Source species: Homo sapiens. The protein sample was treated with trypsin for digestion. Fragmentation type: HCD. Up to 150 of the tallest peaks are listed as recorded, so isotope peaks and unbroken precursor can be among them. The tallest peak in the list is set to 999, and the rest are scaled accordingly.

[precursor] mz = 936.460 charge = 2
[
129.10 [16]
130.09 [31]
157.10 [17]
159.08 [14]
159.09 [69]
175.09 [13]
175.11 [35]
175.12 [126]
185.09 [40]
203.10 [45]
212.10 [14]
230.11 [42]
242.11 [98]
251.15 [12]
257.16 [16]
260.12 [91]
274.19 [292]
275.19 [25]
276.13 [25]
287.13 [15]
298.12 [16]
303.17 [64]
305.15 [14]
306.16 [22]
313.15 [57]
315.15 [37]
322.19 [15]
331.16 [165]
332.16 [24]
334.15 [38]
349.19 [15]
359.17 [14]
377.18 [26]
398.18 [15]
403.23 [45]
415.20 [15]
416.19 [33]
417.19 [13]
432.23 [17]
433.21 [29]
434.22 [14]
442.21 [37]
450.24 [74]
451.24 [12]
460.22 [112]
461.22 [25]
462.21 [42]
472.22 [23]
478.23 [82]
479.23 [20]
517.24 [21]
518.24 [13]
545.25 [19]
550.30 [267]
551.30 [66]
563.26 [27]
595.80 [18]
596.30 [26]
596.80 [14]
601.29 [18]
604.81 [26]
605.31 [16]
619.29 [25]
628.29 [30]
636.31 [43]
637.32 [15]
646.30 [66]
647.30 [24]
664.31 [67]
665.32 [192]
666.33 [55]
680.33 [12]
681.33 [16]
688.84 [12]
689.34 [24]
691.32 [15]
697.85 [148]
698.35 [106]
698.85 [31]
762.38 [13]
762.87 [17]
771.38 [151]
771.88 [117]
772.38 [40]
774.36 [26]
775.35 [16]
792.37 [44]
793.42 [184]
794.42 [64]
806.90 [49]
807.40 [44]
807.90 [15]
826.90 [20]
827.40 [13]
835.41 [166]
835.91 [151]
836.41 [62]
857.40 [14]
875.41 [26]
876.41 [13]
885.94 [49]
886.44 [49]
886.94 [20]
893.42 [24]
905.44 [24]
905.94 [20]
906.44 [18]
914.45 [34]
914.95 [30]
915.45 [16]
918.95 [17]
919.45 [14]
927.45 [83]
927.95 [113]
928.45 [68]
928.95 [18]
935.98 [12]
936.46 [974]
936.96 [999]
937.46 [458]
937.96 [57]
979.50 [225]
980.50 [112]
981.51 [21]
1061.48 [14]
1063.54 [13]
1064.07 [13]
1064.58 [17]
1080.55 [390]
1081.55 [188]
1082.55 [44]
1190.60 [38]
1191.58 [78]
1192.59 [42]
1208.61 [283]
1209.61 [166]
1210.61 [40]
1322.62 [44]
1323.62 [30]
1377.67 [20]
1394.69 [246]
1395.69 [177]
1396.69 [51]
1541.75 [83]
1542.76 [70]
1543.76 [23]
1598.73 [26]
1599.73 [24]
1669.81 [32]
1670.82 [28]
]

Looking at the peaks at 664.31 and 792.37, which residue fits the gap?
The gap amounts to 128.06; the matching residue is glutamine (Q) at residue mass 128.06.

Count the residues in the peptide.
The peptide has 15 residues.

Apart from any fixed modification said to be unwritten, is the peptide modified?
No, none.

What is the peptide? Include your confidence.
- TTGAFWQTWKDFEVR: 0.99

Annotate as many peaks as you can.
mz,ion
936.96,precursor++ isotope
936.46,precursor++
937.46,precursor++ 2nd isotope
1080.55,y8+
274.19,y2+
1208.61,y9+
550.30,y4+
1394.69,y10+
979.50,y7+
665.32,y5+
1081.55,y8+ isotope
793.42,y6+
1395.69,y10+ isotope
1209.61,y9+ isotope
835.41,y13++
331.16,b4+
771.38,y11++
835.91,y13++ isotope
697.85,y10++
175.12,y1+
771.88,y11++ isotope
927.95,precursor-NH3++
460.22,b5-H2O+
980.50,y7+ isotope
698.35,y10++ isotope
242.11,b3-H2O+
260.12,b3+
927.45,precursor-H2O++
1541.75,y11+
478.23,b5+
1191.58,y9-NH3+
450.24,a5+
1542.76,y11+ isotope
159.09,W immonium
928.45,precursor-NH3++ isotope
664.31,b6+
551.30,y4+ isotope
646.30,b6-H2O+
303.17,a4+
794.42,y6+ isotope
836.41,y13++ 2nd isotope
937.96,precursor++ 3rd isotope
313.15,b4-H2O+
666.33,y5+ isotope
1396.69,y10+ 2nd isotope
806.90,y12++
885.94,y14++
886.44,y14++ isotope
403.23,y3+
203.10,b2+
1322.62,b11+
792.37,b7+
807.40,y12++ isotope
1082.55,y8+ 2nd isotope
636.31,a6+
230.11,QT internal
1192.59,y9-NH3+ isotope
462.21,FWQ internal
1210.61,y9+ 2nd isotope
772.38,y11++ 2nd isotope
185.09,b2-H2O+
1190.60,y9-H2O+
334.15,FW internal
315.15,WQ internal
175.11,a2+
416.19,WQT internal
1669.81,y13+
698.85,y10++ 2nd isotope
1323.62,b11+ isotope
1670.82,y13+ isotope
563.26,FWQT internal
596.30,y9-NH3++
875.41,b8-H2O+
774.36,b7-H2O+
604.81,y9++
377.18,TGAF internal
1598.73,b13+
461.22,b5-H2O+ isotope
275.19,y2+ isotope
276.13,GAF internal
647.30,b6-H2O+ isotope
332.16,b4+ isotope
893.42,b8+
1599.73,b13+ isotope
689.34,y10-NH3++
1543.76,y11+ 2nd isotope
306.16,FW-CO internal
981.51,y7+ 2nd isotope
826.90,y13-NH3++
479.23,b5+ isotope
1377.67,y10-NH3+
886.94,y14++ 2nd isotope
928.95,precursor-NH3++ 2nd isotope
595.80,y9-H2O++
762.87,y11-NH3++
257.16,y2-NH3+
605.31,y9++ isotope
398.18,WQT-H2O internal
637.32,a6+ isotope
807.90,y12++ 2nd isotope
159.08,TG internal
1061.48,b9-H2O+
596.80,y9-NH3++ isotope
212.10,QT-H2O internal
876.41,b8-H2O+ isotope
762.38,y11-H2O++
827.40,y13-NH3++ isotope
417.19,WQT internal isotope
688.84,y10-H2O++
451.24,a5+ isotope

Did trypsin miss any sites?
1 left uncut: after K10.

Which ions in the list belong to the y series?
y1, y2, y3, y4, y5, y6, y7, y8, y9, y10, y11, y12, y13 and y14.